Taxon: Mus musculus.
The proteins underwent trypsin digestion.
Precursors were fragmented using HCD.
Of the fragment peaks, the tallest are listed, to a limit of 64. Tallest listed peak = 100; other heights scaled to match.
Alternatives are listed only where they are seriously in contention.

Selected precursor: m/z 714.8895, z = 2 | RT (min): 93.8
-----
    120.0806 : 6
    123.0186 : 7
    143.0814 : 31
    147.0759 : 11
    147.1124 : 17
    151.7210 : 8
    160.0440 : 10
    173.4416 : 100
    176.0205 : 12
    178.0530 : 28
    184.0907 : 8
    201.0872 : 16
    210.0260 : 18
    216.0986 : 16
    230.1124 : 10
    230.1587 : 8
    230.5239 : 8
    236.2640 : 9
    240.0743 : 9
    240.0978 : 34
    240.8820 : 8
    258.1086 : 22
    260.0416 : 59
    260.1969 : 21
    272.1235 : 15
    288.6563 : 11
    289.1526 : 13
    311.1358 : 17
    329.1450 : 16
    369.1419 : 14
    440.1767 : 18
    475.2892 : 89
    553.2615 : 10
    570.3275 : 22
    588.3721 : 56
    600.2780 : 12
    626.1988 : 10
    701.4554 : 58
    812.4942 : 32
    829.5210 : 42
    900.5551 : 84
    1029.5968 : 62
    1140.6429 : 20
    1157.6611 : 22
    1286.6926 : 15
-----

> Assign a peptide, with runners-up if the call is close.
AAEQEAQLLSQLK
Chance of being right: 0.99

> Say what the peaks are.
143.08 (b2) | 147.11 (y1) | 201.09 (internal AE) | 216.10 (internal SQ) | 230.11 (internal EQ-CO) | 240.10 (internal EQ-H2O) | 258.11 (internal EQ) | 260.20 (y2) | 272.12 (b3) | 311.14 (internal AEQ-H2O) | 329.15 (internal AEQ) | 475.29 (y4) | 570.33 (y10-H2O 2+) | 588.37 (y5) | 701.46 (y6) | 812.49 (y7-NH3) | 829.52 (y7) | 900.56 (y8) | 1029.60 (y9) | 1140.64 (y10-NH3) | 1157.66 (y10) | 1286.69 (y11)